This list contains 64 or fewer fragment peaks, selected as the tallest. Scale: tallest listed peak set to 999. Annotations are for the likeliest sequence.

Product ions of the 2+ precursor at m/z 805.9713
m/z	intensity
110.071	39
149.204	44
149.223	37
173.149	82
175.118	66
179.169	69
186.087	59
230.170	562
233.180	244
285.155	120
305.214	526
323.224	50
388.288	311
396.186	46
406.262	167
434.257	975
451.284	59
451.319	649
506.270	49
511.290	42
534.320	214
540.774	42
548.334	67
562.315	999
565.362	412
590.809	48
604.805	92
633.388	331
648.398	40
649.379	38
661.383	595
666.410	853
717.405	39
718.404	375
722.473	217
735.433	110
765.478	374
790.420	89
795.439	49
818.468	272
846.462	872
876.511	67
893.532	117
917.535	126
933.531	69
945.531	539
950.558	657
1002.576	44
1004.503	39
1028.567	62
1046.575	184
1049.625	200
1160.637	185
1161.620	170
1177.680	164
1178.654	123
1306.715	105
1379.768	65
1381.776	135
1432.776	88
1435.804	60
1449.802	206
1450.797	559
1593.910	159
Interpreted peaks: 451.32 y1 +K[+304.2071], 565.36 y2 +N, 666.41 y3 +T, 765.48 y4 +V, 893.53 y5 +Q, 950.56 y6 +G, 1049.63 y7 +V, 1177.68 y8 +Q, 434.26 b1 +[+304.2071]-E, 562.32 b2 +Q, 661.38 b3 +V, 718.40 b4 +G, 846.46 b5 +Q, 945.53 b6 +V, 1046.58 b7 +T, 548.33 y2-NH3, 648.40 y3-H2O, 649.38 y3-NH3, 876.51 y5-NH3, 933.53 y6-NH3, 1028.57 b7-H2O, 406.26 a1, 534.32 a2, 633.39 a3, 818.47 a5, 917.54 a6, 186.09 internal-GQ, 285.16 internal-QVG, 305.21 whole tag
Plausible peptides:
1) [+304.2071]-EQVGQVTNK[+304.2071]	firm, 99%
PTMs: a TMTpro tag on the N-terminus and a TMTpro tag on K9; Formula: C57[13C]14H121N15[15N]4O22; Theoretical neutral mass: 1609.9285 Da; Matched intensity: 70%; Bond coverage: 8 of 8; Species: Mus musculus; Measured neutral mass: 1609.928 Da

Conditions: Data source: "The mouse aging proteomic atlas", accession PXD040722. Sample organism: Mus musculus. Recorded for this sample: strain: C57BL/6J; genotype: wild type; mixed in run: ages 6, 15, 24 and 30 months. Enzyme: trypsin. Instrument used: Orbitrap Fusion Lumos.